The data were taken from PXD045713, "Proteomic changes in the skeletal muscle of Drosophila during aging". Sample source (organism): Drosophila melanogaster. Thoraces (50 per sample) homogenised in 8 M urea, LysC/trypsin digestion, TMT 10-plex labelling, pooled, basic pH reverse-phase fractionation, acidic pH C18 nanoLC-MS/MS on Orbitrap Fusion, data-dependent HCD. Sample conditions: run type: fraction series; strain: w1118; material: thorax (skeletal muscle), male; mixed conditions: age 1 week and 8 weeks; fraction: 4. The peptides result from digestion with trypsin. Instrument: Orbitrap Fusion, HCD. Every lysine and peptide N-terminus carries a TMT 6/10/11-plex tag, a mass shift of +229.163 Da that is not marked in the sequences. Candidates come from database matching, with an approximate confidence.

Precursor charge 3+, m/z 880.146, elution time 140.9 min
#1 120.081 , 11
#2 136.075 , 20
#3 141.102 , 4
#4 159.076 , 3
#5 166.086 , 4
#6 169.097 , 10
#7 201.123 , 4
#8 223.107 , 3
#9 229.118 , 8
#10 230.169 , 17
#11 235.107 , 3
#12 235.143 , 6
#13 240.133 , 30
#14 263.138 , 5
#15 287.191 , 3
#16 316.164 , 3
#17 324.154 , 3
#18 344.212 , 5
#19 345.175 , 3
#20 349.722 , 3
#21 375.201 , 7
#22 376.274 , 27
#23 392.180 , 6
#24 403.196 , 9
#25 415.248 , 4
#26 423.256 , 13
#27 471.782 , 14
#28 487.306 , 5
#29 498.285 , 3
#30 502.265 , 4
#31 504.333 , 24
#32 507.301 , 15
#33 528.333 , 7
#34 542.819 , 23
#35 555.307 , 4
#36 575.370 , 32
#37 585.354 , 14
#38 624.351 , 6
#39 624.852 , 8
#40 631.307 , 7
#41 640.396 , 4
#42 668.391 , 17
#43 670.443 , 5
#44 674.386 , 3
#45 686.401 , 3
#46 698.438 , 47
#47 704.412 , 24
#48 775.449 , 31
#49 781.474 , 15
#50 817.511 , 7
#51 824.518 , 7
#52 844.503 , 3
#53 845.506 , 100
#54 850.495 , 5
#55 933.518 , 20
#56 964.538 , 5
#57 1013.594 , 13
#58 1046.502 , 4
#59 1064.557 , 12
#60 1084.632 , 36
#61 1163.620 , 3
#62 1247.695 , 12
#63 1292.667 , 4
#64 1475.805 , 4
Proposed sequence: GQIGLFPAAYVEVMSAAEAQK [high, 99%]
Modifications: only the fixed ones; Chemical formula: C114[13C]8H194N26[15N]2O34S; Calculated monoisotopic mass: 2637.4242 Da; Bonds covered: 18 of 20; Protein match: Sorting nexin (SH3PX1, Q9NCC3); Location: 47-67; Protein's organism: Drosophila melanogaster; Neutral mass: 2637.416 Da
Annotated peaks:
#1 120.081 , 11 (immonium F)
#2 136.075 , 20 (immonium Y)
#3 141.102 , 4 (PA-CO internal)
#4 159.076 , 3 (SA internal)
#5 166.086 , 4 (unassigned)
#6 169.097 , 10 (PA internal)
#7 201.123 , 4 (VE-CO internal)
#8 223.107 , 3 (unassigned)
#9 229.118 , 8 (VE internal)
#10 230.169 , 17 (cleaved tag)
#11 235.107 , 3 (AY internal)
#12 235.143 , 6 (YV-CO internal)
#13 240.133 , 30 (PAA internal)
#14 263.138 , 5 (YV internal)
#15 287.191 , 3 (b(1))
#16 316.164 , 3 (FPA internal)
#17 324.154 , 3 (unassigned)
#18 344.212 , 5 (unassigned)
#19 345.175 , 3 (unassigned)
#20 349.722 , 3 (unassigned)
#21 375.201 , 7 (unassigned)
#22 376.274 , 27 (y(1))
#23 392.180 , 6 (YVE internal)
#24 403.196 , 9 (PAAY internal)
#25 415.248 , 4 (b(2))
#26 423.256 , 13 (unassigned)
#27 471.782 , 14 (unassigned)
#28 487.306 , 5 (y(2)-NH3)
#29 498.285 , 3 (unassigned)
#30 502.265 , 4 (PAAYV internal)
#31 504.333 , 24 (y(2))
#32 507.301 , 15 (unassigned)
#33 528.333 , 7 (b(3))
#34 542.819 , 23 (unassigned)
#35 555.307 , 4 (unassigned)
#36 575.370 , 32 (y(3))
#37 585.354 , 14 (b(4))
#38 624.351 , 6 (unassigned)
#39 624.852 , 8 (unassigned)
#40 631.307 , 7 (PAAYVE internal)
#41 640.396 , 4 (unassigned)
#42 668.391 , 17 (unassigned)
#43 670.443 , 5 (a(5))
#44 674.386 , 3 (unassigned)
#45 686.401 , 3 (y(4)-H2O)
#46 698.438 , 47 (b(5))
#47 704.412 , 24 (y(4))
#48 775.449 , 31 (y(5))
#49 781.474 , 15 (unassigned)
#50 817.511 , 7 (a(6))
#51 824.518 , 7 (unassigned)
#52 844.503 , 3 (unassigned)
#53 845.506 , 100 (b(6))
#54 850.495 , 5 (unassigned)
#55 933.518 , 20 (y(7))
#56 964.538 , 5 (unassigned)
#57 1013.594 , 13 (b(8))
#58 1046.502 , 4 (unassigned)
#59 1064.557 , 12 (y(8))
#60 1084.632 , 36 (b(9))
#61 1163.620 , 3 (y(9))
#62 1247.695 , 12 (b(10))
#63 1292.667 , 4 (y(10))
#64 1475.805 , 4 (b(12))